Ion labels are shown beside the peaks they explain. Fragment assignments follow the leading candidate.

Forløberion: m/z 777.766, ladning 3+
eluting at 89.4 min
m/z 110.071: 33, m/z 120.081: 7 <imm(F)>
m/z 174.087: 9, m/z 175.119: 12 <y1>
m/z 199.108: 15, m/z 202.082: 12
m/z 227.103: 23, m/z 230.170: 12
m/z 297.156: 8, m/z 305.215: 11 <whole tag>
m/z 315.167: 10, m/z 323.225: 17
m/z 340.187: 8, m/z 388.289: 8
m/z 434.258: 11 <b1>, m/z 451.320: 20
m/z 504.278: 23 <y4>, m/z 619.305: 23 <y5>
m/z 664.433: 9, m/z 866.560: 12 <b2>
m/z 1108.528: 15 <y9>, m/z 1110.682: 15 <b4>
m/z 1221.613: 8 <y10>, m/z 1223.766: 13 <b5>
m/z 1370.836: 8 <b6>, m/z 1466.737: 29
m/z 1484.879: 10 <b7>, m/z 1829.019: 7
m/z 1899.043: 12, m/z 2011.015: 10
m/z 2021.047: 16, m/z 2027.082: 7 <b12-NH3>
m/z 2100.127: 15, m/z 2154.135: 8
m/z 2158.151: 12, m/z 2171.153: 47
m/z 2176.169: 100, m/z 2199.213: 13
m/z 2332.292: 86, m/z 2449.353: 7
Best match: (tmtpro)-EK(tmtpro)PFLFNLDDESIR 99%
Molecular formula: C94[13C]14H169N21[15N]4O31
Intensity explained: 24%
Bond coverage: 9 of 13
Protein's organism: Rattus norvegicus
Order not shown by the fragments: P3-F4, L8-D9, E11-I13

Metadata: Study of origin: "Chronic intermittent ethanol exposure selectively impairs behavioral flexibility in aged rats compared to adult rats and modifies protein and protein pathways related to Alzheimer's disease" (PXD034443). This sample is of Rattus norvegicus origin. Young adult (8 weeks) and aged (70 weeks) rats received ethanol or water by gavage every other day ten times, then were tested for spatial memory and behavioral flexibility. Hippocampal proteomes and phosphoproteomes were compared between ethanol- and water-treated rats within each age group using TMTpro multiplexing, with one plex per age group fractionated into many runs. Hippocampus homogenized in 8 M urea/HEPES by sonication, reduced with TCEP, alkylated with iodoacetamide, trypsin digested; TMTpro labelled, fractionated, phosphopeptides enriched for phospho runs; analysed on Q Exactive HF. Enzyme: trypsin. Instrument | Q Exactive HF.